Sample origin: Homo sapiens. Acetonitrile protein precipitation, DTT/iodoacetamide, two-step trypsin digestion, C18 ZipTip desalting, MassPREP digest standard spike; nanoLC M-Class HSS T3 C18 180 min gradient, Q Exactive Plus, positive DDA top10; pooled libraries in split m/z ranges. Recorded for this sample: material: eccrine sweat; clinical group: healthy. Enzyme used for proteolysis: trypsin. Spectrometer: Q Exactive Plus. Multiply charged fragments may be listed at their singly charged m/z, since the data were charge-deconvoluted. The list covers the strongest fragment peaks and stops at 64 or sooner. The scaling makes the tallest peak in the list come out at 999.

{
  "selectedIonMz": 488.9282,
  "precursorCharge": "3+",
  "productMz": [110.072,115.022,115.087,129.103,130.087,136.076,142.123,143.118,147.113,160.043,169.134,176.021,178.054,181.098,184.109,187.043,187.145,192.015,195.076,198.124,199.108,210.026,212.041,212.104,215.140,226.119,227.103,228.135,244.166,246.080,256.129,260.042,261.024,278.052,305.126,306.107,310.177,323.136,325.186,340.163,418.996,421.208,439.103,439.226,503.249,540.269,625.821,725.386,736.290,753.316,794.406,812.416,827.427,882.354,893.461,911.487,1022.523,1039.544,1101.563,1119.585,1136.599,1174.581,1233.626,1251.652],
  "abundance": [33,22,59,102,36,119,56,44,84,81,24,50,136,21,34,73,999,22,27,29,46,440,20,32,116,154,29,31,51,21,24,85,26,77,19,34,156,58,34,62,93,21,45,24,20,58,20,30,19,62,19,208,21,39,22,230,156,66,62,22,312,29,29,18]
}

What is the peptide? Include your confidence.
#1 TINPQVSK[Carbamidomethyl]TEYK	0.90

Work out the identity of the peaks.
147.113 → y1
310.177 → y2
540.269 → y4
725.386 → y5
812.416 → y6
911.487 → y7
1039.544 → y8
1136.599 → y9
625.821 → y10 2+
215.140 → b2
129.103 → y1-H2O
130.087 → y1-NH3
421.208 → y3-H2O
794.406 → y6-H2O
1022.523 → y8-NH3
1233.626 → y10-NH3
187.145 → a2
184.109 → internal NP-CO
198.124 → internal PQ-CO
212.104 → internal NP
226.119 → internal PQ
228.135 → internal IN
325.186 → internal INP
340.163 → internal NPQ
503.249 → internal SK[Carbamidomethyl]TE
136.076 → immonium Y

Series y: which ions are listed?
y1, y2, y4, y5, y6, y7, y8, y9 and y10.

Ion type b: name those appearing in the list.
b2.

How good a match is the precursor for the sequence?
Calculated m/z 488.9279 implies an error of +0.5 ppm.

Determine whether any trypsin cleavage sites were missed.
Missed sites: 0.